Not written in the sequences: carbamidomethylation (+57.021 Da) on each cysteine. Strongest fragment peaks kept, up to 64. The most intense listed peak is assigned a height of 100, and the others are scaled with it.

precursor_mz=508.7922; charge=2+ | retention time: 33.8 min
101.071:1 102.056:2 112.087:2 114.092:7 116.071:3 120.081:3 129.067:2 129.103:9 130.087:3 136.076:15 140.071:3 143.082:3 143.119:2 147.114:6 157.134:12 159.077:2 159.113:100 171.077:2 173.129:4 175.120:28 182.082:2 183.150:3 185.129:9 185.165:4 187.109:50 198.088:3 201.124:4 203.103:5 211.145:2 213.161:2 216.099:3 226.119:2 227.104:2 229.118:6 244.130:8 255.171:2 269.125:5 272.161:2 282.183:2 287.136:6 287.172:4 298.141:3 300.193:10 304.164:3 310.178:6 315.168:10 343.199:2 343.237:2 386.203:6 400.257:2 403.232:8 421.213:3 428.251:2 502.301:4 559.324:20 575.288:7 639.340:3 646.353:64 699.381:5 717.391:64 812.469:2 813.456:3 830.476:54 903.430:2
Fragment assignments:
175.120,y1 +R
304.164,y2 +E
403.232,y3 +V
502.301,y4 +V
559.324,y5 +G
646.353,y6 +S
717.391,y7 +A
830.476,y8 +L
187.109,b2 +SV
300.193,b3 +L
287.136,y2-NH3
386.203,y3-NH3
315.168,y6-NH3++
699.381,y7-H2O
812.469,y8-H2O
813.456,y8-NH3
282.183,b3-H2O
159.113,a2
157.134,int. LA-CO
159.077,int. AS
185.129,int. LA
185.165,int. VL-CO
198.088,int. ASG-H2O
201.124,int. VE-CO
213.161,int. VL
216.099,int. ASG
226.119,int. SGV-H2O
229.118,int. VE
244.130,int. SGV
272.161,int. LAS
343.199,int. SGVV
102.056,E immonium
112.087,R-NH3 immonium
Rank 1: SVLASGVVER (confidence 0.99)
PTMs: none
Matched intensity: 81%
Bonds covered: 8 of 9
Protein: Acetate kinase (ackA, A0AA87TG05)
Residues: 24-33
Neutral mass: 1015.570 Da

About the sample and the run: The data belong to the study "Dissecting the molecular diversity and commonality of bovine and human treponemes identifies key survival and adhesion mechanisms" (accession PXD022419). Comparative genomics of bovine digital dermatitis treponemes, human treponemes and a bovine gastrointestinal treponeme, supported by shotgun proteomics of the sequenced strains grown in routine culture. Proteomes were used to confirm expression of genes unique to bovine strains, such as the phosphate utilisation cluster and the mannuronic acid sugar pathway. The sample: organism: Treponema sp. T19; material: cell pellet. Protein digestion was performed with trypsin. Spectrometer: Q Exactive.